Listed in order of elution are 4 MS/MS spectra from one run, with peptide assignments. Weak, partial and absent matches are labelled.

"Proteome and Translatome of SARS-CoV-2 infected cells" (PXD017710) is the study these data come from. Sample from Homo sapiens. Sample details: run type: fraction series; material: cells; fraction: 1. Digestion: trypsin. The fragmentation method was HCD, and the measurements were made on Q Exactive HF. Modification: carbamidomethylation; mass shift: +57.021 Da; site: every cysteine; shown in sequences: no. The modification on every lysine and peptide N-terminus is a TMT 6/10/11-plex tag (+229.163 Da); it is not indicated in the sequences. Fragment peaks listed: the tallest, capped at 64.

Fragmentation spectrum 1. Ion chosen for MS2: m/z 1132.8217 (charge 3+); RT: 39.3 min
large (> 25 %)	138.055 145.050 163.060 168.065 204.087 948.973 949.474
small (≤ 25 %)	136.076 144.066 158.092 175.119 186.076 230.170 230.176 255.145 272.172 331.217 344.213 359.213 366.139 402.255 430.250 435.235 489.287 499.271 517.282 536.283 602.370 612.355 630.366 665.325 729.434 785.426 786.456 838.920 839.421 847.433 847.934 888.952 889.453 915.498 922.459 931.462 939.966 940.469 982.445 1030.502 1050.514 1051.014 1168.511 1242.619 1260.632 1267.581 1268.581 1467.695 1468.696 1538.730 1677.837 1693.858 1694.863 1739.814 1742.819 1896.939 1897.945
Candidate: EASIVGEN[+1702.5813]ETYPR, 90%
Modified residues: an N-glycan of composition HexNAc2Hex8 on N8 | Calculated mass: 3395.4335 Da | Backbone bonds with an ion: 12 of 12 | Observed mass: 3395.443 Da
Assigned peaks: imm Y 136.076, HexNAc fragment 138.055, HexNAc fragment 144.066, y1-NH3 158.092, HexNAc-2H2O 168.065, y1 175.119, HexNAc-H2O 186.076, HexNAc 204.087, tag ion 230.170, y2-NH3 255.145, y2 272.172, a1 331.217, b1 359.213, HexHexNAc 366.139, a2 402.255, b2 430.250, y3 435.235, a3 489.287, b3-H2O 499.271, b3 517.282, y4 536.283, a4 602.370, b4-H2O 612.355, b4 630.366, y5 665.325, b5 729.434, b6 786.456, Y0^2+ 847.433, b7 915.498, Y1^2+ 948.973, Y1^2+ isotope 949.474, Y2^2+ 1050.514, Y2^2+ isotope 1051.014, Y0 1693.858, Y0 isotope 1694.863, Y1 1896.939, Y1 isotope 1897.945

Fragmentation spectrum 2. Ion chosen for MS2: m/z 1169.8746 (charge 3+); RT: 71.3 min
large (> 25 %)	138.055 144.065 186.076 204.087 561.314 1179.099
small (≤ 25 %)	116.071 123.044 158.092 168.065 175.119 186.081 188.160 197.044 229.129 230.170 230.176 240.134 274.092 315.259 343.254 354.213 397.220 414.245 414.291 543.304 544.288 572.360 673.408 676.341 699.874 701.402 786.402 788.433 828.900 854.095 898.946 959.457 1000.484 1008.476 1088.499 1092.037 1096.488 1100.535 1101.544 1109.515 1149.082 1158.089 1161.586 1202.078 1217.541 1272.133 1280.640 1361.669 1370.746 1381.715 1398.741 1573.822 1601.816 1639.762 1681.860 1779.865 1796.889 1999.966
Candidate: LAGTESPVREEPGEDFPAAR + O-linked sugar of composition HexNAc2Hex1NeuAc2 (+1150.402 Da) (site open), 90%
Observed mass: 3506.602 Da
Assigned peaks: HexNAc fragment 138.055, HexNAc fragment 144.065, y1-NH3 158.092, HexNAc-2H2O 168.065, y1 175.119, HexNAc-H2O 186.076, HexNAc 204.087, y2-NH3 229.129, tag ion 230.170, int PAA 240.134, NeuAc-H2O 274.092, a1 315.259, b1 343.254, y4-NH3 397.220, y4 414.245, b2 414.291, y5-NH3 544.288, y5 561.314, b4 572.360, a5 673.408, y6 676.341, b11^2+ 699.874, b5 701.402, Y0^3+ 786.402, b6 788.433, y15^2+ 828.900, Y1^3+ 854.095, b15^2+ 898.946, y9 959.457, y10 1088.499, b19^2+ 1092.037, Y0^2+ 1179.099, y11 1217.541, Y1^2+ 1280.640, a11 1370.746, b11-NH3 1381.715, b11 1398.741, y15-NH3 1639.762, b14 1681.860, b15-NH3 1779.865, b15 1796.889

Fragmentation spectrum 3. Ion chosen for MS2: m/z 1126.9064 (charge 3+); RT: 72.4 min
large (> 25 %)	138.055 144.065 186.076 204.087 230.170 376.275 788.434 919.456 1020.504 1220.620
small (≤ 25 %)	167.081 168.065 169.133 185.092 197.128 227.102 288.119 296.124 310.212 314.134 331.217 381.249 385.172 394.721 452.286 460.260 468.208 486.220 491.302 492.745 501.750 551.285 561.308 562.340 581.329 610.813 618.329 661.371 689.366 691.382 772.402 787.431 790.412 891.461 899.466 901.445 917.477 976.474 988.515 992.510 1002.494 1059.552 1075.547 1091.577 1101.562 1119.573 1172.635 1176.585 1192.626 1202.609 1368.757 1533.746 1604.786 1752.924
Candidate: unassigned
Observed mass: 3377.697 Da

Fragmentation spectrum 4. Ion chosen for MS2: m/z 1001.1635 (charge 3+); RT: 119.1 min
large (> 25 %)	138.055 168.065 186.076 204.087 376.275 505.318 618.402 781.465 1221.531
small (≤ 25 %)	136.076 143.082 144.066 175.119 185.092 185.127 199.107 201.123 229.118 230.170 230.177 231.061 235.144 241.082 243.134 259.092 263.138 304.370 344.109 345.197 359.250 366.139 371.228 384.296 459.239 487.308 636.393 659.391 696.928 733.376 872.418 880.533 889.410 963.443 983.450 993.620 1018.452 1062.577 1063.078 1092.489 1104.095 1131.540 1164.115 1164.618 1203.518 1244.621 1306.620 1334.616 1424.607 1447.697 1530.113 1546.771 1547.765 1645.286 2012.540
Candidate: DNATEEEILVYLEK, glycosylated (about 876 Da of glycan, composition uncertain), taking the precursor as the M+1 isotope peak, 90%
Observed mass: 3000.469 Da
Assigned peaks: imm Y 136.076, HexNAc fragment 138.055, HexNAc fragment 144.066, HexNAc-2H2O 168.065, HexNAc-H2O 186.076, HexNAc 204.087, tag ion 230.170, int VY-CO 235.144, int EE-H2O 241.082, int EI 243.134, int EE 259.092, int VY 263.138, b1 345.197, y1-NH3 359.250, HexHexNAc 366.139, y1 376.275, b2 459.239, y2-H2O 487.308, y2 505.318, y3 618.402, y4 781.465, y5 880.533, b6 889.410, y6 993.620, b7 1018.452, Y0^2+ 1062.577, b8 1131.540, Y1^2+ 1164.115, b9 1244.621